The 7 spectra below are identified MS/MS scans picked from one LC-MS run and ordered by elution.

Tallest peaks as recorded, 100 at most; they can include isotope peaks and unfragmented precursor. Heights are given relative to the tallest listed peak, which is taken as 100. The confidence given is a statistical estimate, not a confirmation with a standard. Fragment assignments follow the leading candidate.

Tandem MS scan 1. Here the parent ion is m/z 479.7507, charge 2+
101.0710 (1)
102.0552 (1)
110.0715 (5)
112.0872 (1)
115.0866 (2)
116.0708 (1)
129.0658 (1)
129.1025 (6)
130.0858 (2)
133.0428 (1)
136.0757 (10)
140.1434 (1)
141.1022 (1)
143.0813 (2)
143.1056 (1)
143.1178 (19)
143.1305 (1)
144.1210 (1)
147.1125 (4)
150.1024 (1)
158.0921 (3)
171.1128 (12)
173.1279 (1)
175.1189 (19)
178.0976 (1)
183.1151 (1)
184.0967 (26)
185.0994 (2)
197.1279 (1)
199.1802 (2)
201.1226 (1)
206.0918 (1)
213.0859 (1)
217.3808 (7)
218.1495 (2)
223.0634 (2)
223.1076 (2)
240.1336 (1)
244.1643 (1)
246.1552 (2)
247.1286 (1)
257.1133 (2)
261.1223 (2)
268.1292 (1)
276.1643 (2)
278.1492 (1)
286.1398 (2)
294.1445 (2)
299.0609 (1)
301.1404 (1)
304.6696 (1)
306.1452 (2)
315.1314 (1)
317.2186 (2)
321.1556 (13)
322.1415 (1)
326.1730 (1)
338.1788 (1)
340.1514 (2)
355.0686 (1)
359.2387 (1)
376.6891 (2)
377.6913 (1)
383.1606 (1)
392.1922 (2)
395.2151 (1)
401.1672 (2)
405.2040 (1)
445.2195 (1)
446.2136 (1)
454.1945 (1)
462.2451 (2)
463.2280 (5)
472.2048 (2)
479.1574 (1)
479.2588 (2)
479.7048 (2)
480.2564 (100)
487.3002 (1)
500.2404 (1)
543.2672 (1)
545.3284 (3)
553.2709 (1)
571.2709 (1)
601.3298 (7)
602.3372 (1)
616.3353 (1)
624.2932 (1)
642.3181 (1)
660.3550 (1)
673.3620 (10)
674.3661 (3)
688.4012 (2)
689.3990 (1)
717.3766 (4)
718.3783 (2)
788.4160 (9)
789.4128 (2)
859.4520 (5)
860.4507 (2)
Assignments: 101.0710 Imm-Q, 102.0552 Imm-E, 112.0872 Imm-R-NH3, 158.0921 y1-NH3, 175.1189 y1, 246.1552 y2, 268.1292 b2-H2O, 286.1398 b2, 359.2387 y3, 454.1945 b4-H2O, 472.2048 b4, 487.3002 y4, 616.3353 y5, 673.3620 y6, 674.3661 y6 isotope
Assignment: GK[+100.0160]GEQIAR
Probability correct: 99%
PTMs: succinylation on K2
Formula: C39H67N13O15
Calculated monoisotopic mass: 957.4880 Da
Matched intensity: 13%
Taxon: Mus musculus
Order not shown by the fragments: G1-K2

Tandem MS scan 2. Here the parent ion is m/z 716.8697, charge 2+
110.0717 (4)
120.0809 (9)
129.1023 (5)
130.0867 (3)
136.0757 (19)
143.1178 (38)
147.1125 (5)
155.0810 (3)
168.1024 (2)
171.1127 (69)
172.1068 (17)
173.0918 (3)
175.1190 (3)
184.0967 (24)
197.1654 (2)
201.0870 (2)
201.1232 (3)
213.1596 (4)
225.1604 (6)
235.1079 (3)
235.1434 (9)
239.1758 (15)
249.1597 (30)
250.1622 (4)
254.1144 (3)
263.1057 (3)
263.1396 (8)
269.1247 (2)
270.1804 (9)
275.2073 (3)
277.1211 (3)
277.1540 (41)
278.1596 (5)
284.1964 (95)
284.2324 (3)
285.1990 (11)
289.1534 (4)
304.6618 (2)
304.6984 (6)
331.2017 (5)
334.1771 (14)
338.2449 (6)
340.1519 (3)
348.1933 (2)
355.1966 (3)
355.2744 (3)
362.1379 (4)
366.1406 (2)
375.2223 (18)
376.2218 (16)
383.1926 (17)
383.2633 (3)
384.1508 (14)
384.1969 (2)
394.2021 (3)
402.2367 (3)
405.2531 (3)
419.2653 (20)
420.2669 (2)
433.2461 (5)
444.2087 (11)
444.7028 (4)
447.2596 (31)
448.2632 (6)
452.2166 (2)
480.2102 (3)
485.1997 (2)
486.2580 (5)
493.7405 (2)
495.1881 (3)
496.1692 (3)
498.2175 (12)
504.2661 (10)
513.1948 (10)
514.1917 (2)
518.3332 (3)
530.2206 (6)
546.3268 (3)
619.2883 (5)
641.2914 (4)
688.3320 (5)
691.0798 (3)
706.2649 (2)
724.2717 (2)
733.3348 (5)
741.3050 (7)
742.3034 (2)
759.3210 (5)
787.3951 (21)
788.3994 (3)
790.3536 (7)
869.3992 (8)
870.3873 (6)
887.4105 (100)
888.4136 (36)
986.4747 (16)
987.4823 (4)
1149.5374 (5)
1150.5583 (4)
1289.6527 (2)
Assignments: 129.1023 y1-H2O, 130.0867 y1-NH3, 136.0757 Imm-Y, 143.1178 a2, 147.1125 y1, 155.0810 internal PG, 171.1127 b2, 213.1596 internal VL, 235.1434 internal YV-CO, 249.1597 internal LY-CO, 250.1622 internal LY-CO isotope, 263.1396 internal YV, 269.1247 internal PGN, 277.1540 internal LY, 278.1596 internal LY isotope, 284.1964 b3, 285.1990 b3 isotope, 375.2223 y2, 376.2218 internal VLY, 384.1508 internal PGND, 419.2653 a4, 420.2669 a4 isotope, 444.2087 y7²⁺, 447.2596 b4, 448.2632 b4 isotope, 486.2580 y3-H2O, 493.7405 y8²⁺, 504.2661 y3, 513.1948 internal PGNDE, 518.3332 a5, 546.3268 b5, 619.2883 y4, 733.3348 y5, 741.3050 internal PGNDEK[+100.0160], 742.3034 internal PGNDEK[+100.0160] isotope, 790.3536 y6, 869.3992 y7-H2O, 870.3873 y7-NH3, 887.4105 y7, 888.4136 y7 isotope, 986.4747 y8, 987.4823 y8 isotope, 1149.5374 y9
Assignment: AVLYVPGNDEK[+100.0160]K
Probability correct: 99%
PTMs: succinylation on K11
Formula: C64H101N15O22
Calculated monoisotopic mass: 1431.7246 Da
Matched intensity: 71%
Taxon: Mus musculus
Order not shown by the fragments: A1-V2

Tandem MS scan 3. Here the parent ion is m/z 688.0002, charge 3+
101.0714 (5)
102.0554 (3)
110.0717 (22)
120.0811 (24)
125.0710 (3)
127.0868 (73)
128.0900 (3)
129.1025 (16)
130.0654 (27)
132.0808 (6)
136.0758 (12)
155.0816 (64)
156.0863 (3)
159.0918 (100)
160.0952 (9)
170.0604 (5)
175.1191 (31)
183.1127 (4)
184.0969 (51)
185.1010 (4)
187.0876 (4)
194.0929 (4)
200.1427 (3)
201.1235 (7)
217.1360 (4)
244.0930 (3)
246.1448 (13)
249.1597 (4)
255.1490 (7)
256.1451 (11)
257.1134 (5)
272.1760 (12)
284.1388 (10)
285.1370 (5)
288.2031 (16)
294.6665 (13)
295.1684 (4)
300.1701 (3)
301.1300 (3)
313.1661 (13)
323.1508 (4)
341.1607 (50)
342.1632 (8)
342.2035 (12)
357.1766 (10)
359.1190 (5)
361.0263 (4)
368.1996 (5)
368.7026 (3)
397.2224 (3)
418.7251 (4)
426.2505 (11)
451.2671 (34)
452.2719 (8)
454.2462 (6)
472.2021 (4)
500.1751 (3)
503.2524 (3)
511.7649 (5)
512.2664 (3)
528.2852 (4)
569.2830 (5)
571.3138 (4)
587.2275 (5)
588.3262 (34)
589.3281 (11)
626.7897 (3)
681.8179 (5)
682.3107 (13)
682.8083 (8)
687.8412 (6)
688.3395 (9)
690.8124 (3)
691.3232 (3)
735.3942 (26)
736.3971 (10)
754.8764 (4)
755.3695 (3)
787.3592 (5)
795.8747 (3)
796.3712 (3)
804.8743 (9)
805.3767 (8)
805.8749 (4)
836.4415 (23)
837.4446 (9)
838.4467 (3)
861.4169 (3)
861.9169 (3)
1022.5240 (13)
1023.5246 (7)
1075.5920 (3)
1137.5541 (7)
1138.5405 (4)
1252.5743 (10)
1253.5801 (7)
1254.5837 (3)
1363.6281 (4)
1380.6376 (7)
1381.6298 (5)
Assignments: 101.0714 Imm-Q, 110.0717 Imm-H, 120.0811 Imm-F, 127.0868 a2, 128.0900 a2 isotope, 136.0758 Imm-Y, 155.0816 b2, 156.0863 b2 isotope, 159.0918 Imm-W, 160.0952 Imm-W isotope, 175.1191 y1, 244.0930 internal QD, 256.1451 internal PW-CO, 272.1760 internal WL-CO, 284.1388 internal PW, 285.1370 internal FH, 288.2031 y2, 294.6665 y4²⁺, 295.1684 y4²⁺ isotope, 300.1701 internal WL, 301.1300 internal HY, 313.1661 a3, 323.1508 b3-H2O, 341.1607 b3, 342.1632 b3 isotope, 342.2035 internal LK[+100.0160], 357.1766 internal K[+100.0160]Q, 359.1190 internal QDD, 368.1996 y5²⁺, 368.7026 y5²⁺ isotope, 397.2224 internal PWL, 418.7251 y6²⁺, 426.2505 a4, 451.2671 y3, 452.2719 y3 isotope, 454.2462 b4, 472.2021 internal K[+100.0160]QD, 503.2524 y7-NH3²⁺, 511.7649 y7²⁺, 512.2664 y7²⁺ isotope, 528.2852 internal WLK[+100.0160], 569.2830 y8²⁺, 587.2275 internal K[+100.0160]QDD, 588.3262 y4, 589.3281 y4 isotope, 626.7897 y9²⁺, 681.8179 y10-H2O²⁺, 735.3942 y5, 736.3971 y5 isotope, 795.8747 y11-H2O²⁺, 796.3712 y11-H2O²⁺ isotope, 804.8743 y11²⁺, 805.3767 y11²⁺ isotope, 805.8749 y11²⁺ 2nd isotope, 836.4415 y6, 837.4446 y6 isotope, 838.4467 y6 2nd isotope, 861.4169 y12²⁺, 861.9169 y12²⁺ isotope, 1022.5240 y7, 1023.5246 y7 isotope, 1137.5541 y8, 1252.5743 y9, 1253.5801 y9 isotope, 1254.5837 y9 2nd isotope, 1380.6376 y10, 1381.6298 y10 isotope
Assignment: GPWLK[+100.0160]QDDWTFHYLR
Probability correct: 99%
PTMs: succinylation on K5
Formula: C98H132N24O26
Calculated monoisotopic mass: 2060.9745 Da
Matched intensity: 77%
Taxon: Mus musculus
Order not shown by the fragments: G1-P2

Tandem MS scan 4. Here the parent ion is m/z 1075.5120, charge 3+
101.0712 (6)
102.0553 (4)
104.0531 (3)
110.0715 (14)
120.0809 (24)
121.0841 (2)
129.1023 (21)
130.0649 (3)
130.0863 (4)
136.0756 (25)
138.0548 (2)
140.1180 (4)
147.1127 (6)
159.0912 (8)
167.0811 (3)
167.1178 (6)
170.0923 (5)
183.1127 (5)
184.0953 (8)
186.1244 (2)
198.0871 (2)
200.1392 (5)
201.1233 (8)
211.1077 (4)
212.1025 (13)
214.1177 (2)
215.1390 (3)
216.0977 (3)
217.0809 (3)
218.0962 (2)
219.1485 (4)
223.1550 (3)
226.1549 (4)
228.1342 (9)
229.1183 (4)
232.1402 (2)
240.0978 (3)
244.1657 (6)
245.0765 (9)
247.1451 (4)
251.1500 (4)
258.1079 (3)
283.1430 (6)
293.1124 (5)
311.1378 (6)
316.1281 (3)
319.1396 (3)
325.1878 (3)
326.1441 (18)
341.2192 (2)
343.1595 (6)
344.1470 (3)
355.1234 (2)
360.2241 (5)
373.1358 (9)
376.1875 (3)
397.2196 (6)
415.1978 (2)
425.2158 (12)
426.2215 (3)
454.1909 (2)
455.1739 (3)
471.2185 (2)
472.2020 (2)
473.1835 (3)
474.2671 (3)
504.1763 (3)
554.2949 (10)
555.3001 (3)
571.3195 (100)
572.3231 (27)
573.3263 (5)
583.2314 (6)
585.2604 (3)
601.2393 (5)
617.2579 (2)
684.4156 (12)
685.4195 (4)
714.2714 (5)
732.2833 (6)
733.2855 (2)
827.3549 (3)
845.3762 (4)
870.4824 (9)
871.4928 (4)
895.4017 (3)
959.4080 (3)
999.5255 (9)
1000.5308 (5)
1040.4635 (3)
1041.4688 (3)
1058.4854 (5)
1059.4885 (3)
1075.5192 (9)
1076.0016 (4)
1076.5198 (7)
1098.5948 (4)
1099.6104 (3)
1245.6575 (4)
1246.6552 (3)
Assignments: 101.0712 Imm-Q, 102.0553 a1, 104.0531 Imm-M, 120.0809 Imm-F, 121.0841 Imm-F isotope, 129.1023 y1-H2O, 130.0863 y1-NH3, 136.0756 Imm-Y, 147.1127 y1, 159.0912 Imm-W, 186.1244 internal NV-CO, 200.1392 internal LN-CO, 201.1233 a2, 211.1077 b2-H2O, 212.1025 internal PN, 214.1177 internal NV, 217.0809 internal DE-CO, 219.1485 internal FV-CO, 228.1342 internal LN, 229.1183 b2, 240.0978 internal EQ-H2O, 245.0765 internal DE, 247.1451 internal FV, 258.1079 internal EQ, 283.1430 internal YF-CO, 311.1378 internal YF, 316.1281 internal EW, 325.1878 internal IPN, 326.1441 internal PNN, 343.1595 internal NK[+100.0160], 344.1470 b3, 355.1234 internal DEQ-H2O, 360.2241 y3, 373.1358 internal DEQ, 376.1875 internal FVE, 415.1978 internal VEW, 425.2158 internal PNNV, 426.2215 internal PNNV isotope, 455.1739 b4-H2O, 471.2185 internal QNK[+100.0160], 472.2020 internal VDEQ, 473.1835 b4, 474.2671 y4, 504.1763 internal DEQM, 554.2949 y5-NH3, 555.3001 y5-NH3 isotope, 571.3195 y5, 572.3231 y5 isotope, 573.3263 y5 2nd isotope, 583.2314 b5-H2O, 585.2604 internal QNK[+100.0160]N, 601.2393 b5, 714.2714 b6-H2O, 732.2833 b6, 733.2855 b6 isotope, 827.3549 b7-H2O, 845.3762 b7, 870.4824 y7, 871.4928 y7 isotope, 959.4080 b8, 999.5255 y8, 1000.5308 y8 isotope, 1040.4635 b9-H2O, 1041.4688 b9-H2O isotope, 1058.4854 b9, 1059.4885 b9 isotope, 1098.5948 y9, 1245.6575 y10, 1246.6552 y10 isotope
Assignment: EVDEQMLNVQNK[+100.0160]NSSYFVEWIPNNVK
Probability correct: 99%
PTMs: succinylation on K12
Formula: C142H214N36O48S
Calculated monoisotopic mass: 3223.5132 Da
Matched intensity: 78%
Order not shown by the fragments: E1-V2, Q10-Y16, W20-I21, N24-V25

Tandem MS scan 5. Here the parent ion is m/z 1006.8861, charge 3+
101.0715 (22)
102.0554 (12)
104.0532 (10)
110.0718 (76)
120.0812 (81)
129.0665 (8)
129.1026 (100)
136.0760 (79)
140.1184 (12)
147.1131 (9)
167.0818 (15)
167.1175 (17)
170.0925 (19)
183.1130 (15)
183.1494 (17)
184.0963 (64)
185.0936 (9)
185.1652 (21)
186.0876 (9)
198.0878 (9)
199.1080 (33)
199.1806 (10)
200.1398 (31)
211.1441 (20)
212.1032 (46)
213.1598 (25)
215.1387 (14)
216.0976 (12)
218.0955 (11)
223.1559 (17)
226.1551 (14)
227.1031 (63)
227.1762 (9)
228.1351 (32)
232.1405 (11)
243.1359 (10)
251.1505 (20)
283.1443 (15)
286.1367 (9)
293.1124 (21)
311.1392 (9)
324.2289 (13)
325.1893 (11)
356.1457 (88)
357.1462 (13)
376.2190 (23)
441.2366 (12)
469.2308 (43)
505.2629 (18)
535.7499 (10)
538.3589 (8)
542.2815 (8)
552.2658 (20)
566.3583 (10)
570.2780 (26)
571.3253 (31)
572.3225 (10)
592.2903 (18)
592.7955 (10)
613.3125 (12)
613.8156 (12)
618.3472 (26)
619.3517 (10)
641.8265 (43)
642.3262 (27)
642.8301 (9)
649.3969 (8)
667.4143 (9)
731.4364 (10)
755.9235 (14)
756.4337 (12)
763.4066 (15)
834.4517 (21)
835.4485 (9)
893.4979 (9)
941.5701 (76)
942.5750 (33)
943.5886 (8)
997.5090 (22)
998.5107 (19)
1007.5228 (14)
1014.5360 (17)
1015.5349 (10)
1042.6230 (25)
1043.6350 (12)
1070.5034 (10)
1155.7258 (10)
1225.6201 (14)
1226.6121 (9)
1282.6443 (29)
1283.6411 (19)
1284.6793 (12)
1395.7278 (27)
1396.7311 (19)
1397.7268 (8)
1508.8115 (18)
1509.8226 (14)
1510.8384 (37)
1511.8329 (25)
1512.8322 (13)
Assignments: 101.0715 Imm-Q, 102.0554 Imm-E, 110.0718 Imm-H, 129.1026 y1-H2O, 136.0760 Imm-Y, 147.1131 y1, 185.1652 a2, 213.1598 b2, 324.2289 internal LLP, 356.1457 internal PEE, 357.1462 internal PEE isotope, 376.2190 y3, 441.2366 internal ELTP, 469.2308 internal LPEE, 505.2629 y4, 566.3583 internal PLILE, 570.2780 internal PEELT, 613.3125 b10²⁺, 613.8156 b10²⁺ isotope, 618.3472 y5, 619.3517 y5 isotope, 641.8265 b11²⁺, 642.3262 b11²⁺ isotope, 642.8301 b11²⁺ 2nd isotope, 731.4364 y6, 755.9235 y13²⁺, 763.4066 b7, 834.4517 b8, 835.4485 b8 isotope, 941.5701 y8, 942.5750 y8 isotope, 997.5090 b9, 998.5107 b9 isotope, 1042.6230 y9, 1043.6350 y9 isotope, 1225.6201 b10, 1282.6443 b11, 1283.6411 b11 isotope, 1395.7278 b12, 1396.7311 b12 isotope, 1397.7268 b12 2nd isotope, 1508.8115 b13, 1509.8226 parent²⁺, 1510.8384 y13, 1511.8329 y13 isotope, 1512.8322 y13 2nd isotope
Assignment: VLVAQHDAYK[+100.0160]GLLPEELTPLILETQK
Probability correct: 99%
PTMs: succinylation on K10
Formula: C138H224N32O43
Calculated monoisotopic mass: 3017.6325 Da
Matched intensity: 56%
Taxon: Mus musculus
Order not shown by the fragments: V1-L2, V3-D7, P14-L17, P19-L20, T24-Q25

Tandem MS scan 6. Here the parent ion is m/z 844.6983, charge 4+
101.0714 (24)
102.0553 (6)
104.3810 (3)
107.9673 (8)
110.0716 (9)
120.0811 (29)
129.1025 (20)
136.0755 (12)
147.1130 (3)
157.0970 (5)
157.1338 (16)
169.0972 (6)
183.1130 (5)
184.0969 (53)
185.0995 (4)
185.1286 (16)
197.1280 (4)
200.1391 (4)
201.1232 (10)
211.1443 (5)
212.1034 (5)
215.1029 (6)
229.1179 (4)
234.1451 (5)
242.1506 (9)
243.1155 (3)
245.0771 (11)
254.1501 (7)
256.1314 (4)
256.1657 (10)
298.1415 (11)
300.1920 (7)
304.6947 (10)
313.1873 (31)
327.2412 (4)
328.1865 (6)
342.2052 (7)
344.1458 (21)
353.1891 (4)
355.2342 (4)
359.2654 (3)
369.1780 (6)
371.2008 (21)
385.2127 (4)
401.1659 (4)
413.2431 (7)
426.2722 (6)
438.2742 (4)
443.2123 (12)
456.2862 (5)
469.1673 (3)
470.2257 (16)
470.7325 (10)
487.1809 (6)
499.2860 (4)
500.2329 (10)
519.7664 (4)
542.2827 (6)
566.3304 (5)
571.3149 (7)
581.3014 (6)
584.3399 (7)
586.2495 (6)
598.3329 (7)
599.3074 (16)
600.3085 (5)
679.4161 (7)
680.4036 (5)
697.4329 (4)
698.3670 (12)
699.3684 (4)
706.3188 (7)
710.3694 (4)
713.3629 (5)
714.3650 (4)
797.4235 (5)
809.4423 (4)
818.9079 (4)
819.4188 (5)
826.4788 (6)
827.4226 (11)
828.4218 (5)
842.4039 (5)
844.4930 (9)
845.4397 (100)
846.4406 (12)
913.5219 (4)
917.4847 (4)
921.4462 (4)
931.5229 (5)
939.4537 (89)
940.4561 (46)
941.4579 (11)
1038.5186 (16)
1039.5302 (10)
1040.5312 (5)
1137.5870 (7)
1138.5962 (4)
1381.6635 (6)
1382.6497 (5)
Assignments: 101.0714 Imm-Q, 102.0553 Imm-E, 110.0716 Imm-H, 120.0811 Imm-F, 129.1025 y1-H2O, 147.1130 y1, 157.0970 internal VG, 157.1338 a2, 169.0972 internal PA, 185.1286 b2, 197.1280 internal VP, 201.1232 internal EV-CO, 215.1029 internal VD, 229.1179 internal EV, 234.1451 y2, 242.1506 internal LQ, 245.0771 internal DE, 256.1314 internal SPA, 256.1657 internal VGV, 298.1415 internal PAE, 300.1920 internal K[+100.0160]V-CO, 313.1873 b3, 328.1865 internal K[+100.0160]V, 342.2052 internal LK[+100.0160], 344.1458 internal VDE, 353.1891 y3-H2O, 355.2342 internal LQL, 369.1780 internal PAEA, 371.2008 y3, 413.2431 internal ALK[+100.0160], 426.2722 b4, 443.2123 internal VVDE, 470.2257 y8²⁺, 519.7664 y9²⁺, 542.2827 internal EALK[+100.0160], 566.3304 b6-H2O, 581.3014 y5-NH3, 584.3399 b6, 598.3329 y5, 679.4161 b7-H2O, 680.4036 b7-NH3, 697.4329 b7, 706.3188 internal PEDQVH, 710.3694 internal PAEALK[+100.0160], 713.3629 y6, 714.3650 y6 isotope, 818.9079 y15²⁺, 826.4788 b8-H2O, 842.4039 y7, 913.5219 b9-H2O, 921.4462 y8-H2O, 931.5229 b9, 939.4537 y8, 940.4561 y8 isotope, 941.4579 y8 2nd isotope, 1038.5186 y9, 1039.5302 y9 isotope, 1040.5312 y9 2nd isotope, 1137.5870 y10, 1138.5962 y10 isotope, 1381.6635 y12
Assignment: ALQLGTLFSPAEALK[+100.0160]VGVVDEVVPEDQVHSK
Probability correct: 99%
PTMs: succinylation on K15
Formula: C151H243N37O50
Calculated monoisotopic mass: 3374.7610 Da
Matched intensity: 63%
Taxon: Mus musculus
Order not shown by the fragments: A1-L2, G5-T6, F8-S9, P10-V16, G17-V19, D20-E21, Q27-V28

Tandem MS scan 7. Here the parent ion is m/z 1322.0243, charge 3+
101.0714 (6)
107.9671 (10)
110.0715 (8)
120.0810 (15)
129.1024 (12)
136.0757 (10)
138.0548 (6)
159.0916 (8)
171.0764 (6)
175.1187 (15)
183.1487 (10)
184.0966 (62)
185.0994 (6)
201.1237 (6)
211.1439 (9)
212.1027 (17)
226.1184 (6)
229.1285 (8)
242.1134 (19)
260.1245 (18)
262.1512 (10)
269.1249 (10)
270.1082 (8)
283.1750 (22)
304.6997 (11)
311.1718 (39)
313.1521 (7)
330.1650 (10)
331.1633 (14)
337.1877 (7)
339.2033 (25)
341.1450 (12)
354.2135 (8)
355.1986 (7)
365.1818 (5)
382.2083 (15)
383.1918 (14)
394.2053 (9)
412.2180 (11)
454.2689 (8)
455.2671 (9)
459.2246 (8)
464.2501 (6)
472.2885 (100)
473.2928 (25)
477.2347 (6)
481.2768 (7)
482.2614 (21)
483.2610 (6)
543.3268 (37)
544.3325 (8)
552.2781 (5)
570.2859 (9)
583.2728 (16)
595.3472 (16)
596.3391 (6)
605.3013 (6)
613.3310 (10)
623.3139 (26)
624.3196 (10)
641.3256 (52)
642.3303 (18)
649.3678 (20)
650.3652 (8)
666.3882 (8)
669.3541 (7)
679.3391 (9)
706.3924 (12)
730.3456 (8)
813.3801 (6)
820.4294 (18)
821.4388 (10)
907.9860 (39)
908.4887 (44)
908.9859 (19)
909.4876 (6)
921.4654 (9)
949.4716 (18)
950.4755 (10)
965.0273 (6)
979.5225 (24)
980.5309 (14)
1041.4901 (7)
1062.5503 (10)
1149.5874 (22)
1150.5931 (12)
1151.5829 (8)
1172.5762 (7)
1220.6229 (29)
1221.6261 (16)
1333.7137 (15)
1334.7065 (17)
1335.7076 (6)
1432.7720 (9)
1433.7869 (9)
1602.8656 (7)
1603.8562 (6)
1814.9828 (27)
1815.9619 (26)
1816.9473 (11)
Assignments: 101.0714 Imm-Q, 120.0810 Imm-F, 136.0757 Imm-Y, 171.0764 b2-H2O, 175.1187 y1, 183.1487 internal PL-CO, 201.1237 internal SL, 211.1439 internal PL, 212.1027 internal PN, 226.1184 internal QP, 242.1134 b3-H2O, 260.1245 b3, 262.1512 y2, 269.1249 internal PNG, 311.1718 internal PGGV, 313.1521 b4-H2O, 330.1650 internal TK[+100.0160], 331.1633 b4, 339.2033 internal PLQ, 341.1450 internal PQD, 382.2083 internal LPNG, 455.2671 y4-NH3, 459.2246 internal FTK[+100.0160]-H2O, 472.2885 y4, 473.2928 y4 isotope, 477.2347 internal FTK[+100.0160], 481.2768 internal PNGLV, 543.3268 y5, 544.3325 y5 isotope, 583.2728 internal PQDLE, 613.3310 a8, 623.3139 b8-H2O, 624.3196 b8-H2O isotope, 641.3256 b8, 642.3303 b8 isotope, 679.3391 internal PLQPQD, 706.3924 y6, 730.3456 internal PQDLEF, 820.4294 y7, 821.4388 y7 isotope, 949.4716 y8, 950.4755 y8 isotope, 979.5225 b11, 980.5309 b11 isotope, 1062.5503 y9, 1149.5874 y10, 1150.5931 y10 isotope, 1220.6229 y11, 1221.6261 y11 isotope, 1333.7137 y12, 1334.7065 y12 isotope, 1335.7076 y12 2nd isotope, 1432.7720 y13, 1433.7869 y13 isotope, 1602.8656 y15, 1603.8562 y15 isotope
Assignment: TSAAPGGVPLQPQDLEFTK[+100.0160]LPNGLVIASLENYAPLSR
Probability correct: 99%
PTMs: succinylation on K19
Formula: C178H283N45O57
Calculated monoisotopic mass: 3963.0629 Da
Matched intensity: 61%
Taxon: Mus musculus
Order not shown by the fragments: T1-A3, P5-V8, P9-Q11, P12-N22, G23-L24, P34-L35

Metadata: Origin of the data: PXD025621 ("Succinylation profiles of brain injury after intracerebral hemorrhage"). The sample was prepared from Mus musculus. Brain tissue lysed in urea buffer with nicotinamide and trichostatin A, trypsin-digested, succinyllysine peptides enriched with antibody beads, C18 ZipTip desalting; EASY-nLC 1200 reverse-phase gradient, Q Exactive HF(-X) data-dependent HCD, label-free quantification. Sample details: strain: C57BL/6; material: brain tissue; treatment: sham (saline injection); time: 3 days after surgery; extract: succinyllysine-enriched peptides. The sample was digested using trypsin. Fragmentation was carried out by HCD, with Q Exactive HF as the instrument.